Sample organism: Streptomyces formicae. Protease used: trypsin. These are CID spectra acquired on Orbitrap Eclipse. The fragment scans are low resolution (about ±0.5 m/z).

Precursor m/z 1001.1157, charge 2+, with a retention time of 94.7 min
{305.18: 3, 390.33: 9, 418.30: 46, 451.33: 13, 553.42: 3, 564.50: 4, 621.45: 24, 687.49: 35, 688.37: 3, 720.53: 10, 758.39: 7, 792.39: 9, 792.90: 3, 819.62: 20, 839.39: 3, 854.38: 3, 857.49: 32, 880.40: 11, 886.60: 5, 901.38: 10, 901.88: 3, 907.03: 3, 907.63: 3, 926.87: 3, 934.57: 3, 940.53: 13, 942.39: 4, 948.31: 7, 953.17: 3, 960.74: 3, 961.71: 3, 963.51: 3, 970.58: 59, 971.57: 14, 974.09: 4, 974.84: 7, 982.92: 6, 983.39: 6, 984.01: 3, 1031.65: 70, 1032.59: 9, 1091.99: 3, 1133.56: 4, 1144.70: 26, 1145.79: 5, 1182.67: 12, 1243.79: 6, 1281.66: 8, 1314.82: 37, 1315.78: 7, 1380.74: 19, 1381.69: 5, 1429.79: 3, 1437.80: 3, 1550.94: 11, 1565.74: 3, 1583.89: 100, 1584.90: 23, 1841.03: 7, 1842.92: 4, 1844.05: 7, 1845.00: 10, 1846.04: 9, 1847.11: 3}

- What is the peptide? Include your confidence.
    (tmtpro)-LPGDAVLPDVVGLK(tmtpro) (prob. 99%)

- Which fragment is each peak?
  a1	390.33
b1	418.30
y1	451.33
y2	564.50
y3	621.45
b4	687.49
b4 13C	688.37
y4	720.53
b5	758.39
y13 2+	792.39
y5	819.62
b6-H2O	839.39
b6	857.49
y6	934.57
b7	970.58
b7 13C	971.57
y7	1031.65
y7 13C	1032.59
y8	1144.70
y8 13C	1145.79
b9	1182.67
y9	1243.79
b10	1281.66
y10	1314.82
y10 13C	1315.78
b11	1380.74
b11 13C	1381.69
y11	1429.79
b12	1437.80
b13	1550.94
y13	1583.89
y13 13C	1584.90